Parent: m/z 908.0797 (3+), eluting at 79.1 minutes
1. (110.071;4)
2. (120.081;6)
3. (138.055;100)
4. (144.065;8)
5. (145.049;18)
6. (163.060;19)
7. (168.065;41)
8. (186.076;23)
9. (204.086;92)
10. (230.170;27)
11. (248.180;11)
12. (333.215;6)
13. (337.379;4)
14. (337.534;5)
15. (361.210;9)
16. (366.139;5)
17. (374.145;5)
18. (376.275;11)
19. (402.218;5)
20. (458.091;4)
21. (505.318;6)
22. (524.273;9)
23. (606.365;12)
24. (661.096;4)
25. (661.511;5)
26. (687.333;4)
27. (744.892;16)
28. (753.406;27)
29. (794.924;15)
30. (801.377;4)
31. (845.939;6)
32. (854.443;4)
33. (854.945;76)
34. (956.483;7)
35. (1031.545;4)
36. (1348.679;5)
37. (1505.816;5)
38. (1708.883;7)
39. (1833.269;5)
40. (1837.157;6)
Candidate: [TMT6plex]-MYYN[Glycan:HexNAc2Hex5]VTEK[TMT6plex]
Posterior probability: 90%
Other candidates: none
Modifications: a TMT 6/10/11-plex tag on the N-terminus, an N-glycan of composition HexNAc2Hex5 on N4 and a TMT 6/10/11-plex tag on K8
Monoisotopic mass: 2721.2230 Da
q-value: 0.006
Protein match: Prolyl 3-hydroxylase 1 (P3h1, Q3V1T4)
Position in protein: 540-547
Species: Mus musculus
Measured neutral mass: 2721.217 Da
Residues the ladder does not order: none
Marked peaks: 138.055 = oxonium HexNAc fragment, 204.086 = oxonium HexNAc, 854.945 = Y1^2+, 168.065 = oxonium HexNAc-2H2O, 230.170 = intact tag, 753.406 = Y0^2+, 186.076 = oxonium HexNAc-H2O, 606.365 = y(3), 376.275 = y(1), 361.210 = b(1), 524.273 = b(2), 144.065 = oxonium HexNAc fragment, 956.483 = Y2^2+, 1708.883 = Y1, 333.215 = a(1), 505.318 = y(2), 366.139 = oxonium HexHexNAc, 1505.816 = Y0, 687.333 = b(3), 801.377 = b(4)

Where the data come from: Origin (species): Mus musculus. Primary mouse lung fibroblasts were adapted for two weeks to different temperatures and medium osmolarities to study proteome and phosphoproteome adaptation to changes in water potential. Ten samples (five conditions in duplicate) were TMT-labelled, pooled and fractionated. Sample conditions: material: primary lung fibroblasts; tmt channels: control, hypoosmotic, hyperosmotic, low temperature, high temperature (duplicates) mixed in one run. The digestion used trypsin. Peptides were fragmented with HCD and the spectra were recorded on Q Exactive.